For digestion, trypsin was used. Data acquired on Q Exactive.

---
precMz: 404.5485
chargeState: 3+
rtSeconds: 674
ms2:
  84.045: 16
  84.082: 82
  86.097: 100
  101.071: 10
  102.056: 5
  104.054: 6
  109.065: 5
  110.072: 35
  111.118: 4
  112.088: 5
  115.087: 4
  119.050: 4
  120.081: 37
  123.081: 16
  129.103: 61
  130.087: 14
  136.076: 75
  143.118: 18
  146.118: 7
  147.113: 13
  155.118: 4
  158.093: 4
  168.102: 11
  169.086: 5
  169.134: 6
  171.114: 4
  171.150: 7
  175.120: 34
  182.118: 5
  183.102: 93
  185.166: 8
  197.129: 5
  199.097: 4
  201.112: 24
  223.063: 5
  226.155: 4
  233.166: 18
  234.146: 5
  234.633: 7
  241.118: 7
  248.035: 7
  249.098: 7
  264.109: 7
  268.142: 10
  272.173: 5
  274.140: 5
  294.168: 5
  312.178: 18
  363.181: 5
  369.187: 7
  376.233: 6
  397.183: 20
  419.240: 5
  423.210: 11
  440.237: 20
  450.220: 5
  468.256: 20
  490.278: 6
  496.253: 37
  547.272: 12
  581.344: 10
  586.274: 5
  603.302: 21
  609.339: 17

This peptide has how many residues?
Length: 9 residues.

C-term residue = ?
Arginine (R)

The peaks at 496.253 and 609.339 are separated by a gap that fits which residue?
The gap comes to 113.086. The residue that fits is leucine or isoleucine (L/I), residue mass 113.084.

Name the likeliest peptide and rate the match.
(-17.03)-QREVIYQHR [99%]

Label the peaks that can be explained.
84.05 -> a(1), 86.10 -> imm(L/I), 101.07 -> imm(Q), 102.06 -> imm(E), 110.07 -> imm(H), 112.09 -> imm(R-NH3), 136.08 -> imm(Y), 158.09 -> y(1)-NH3, 175.12 -> y(1), 199.10 -> b(3)(2+), 268.14 -> b(2), 294.17 -> y(2)-H2O, 312.18 -> y(2), 369.19 -> a(3), 397.18 -> b(3), 423.21 -> y(3)-NH3, 440.24 -> y(3), 468.26 -> a(4), 496.25 -> b(4), 581.34 -> a(5), 586.27 -> y(4)-NH3, 603.30 -> y(4), 609.34 -> b(5)

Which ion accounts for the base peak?
m/z 86.097 represents imm(L/I), namely the immonium ion of leucine or isoleucine.

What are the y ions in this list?
y1, y2, y3 and y4.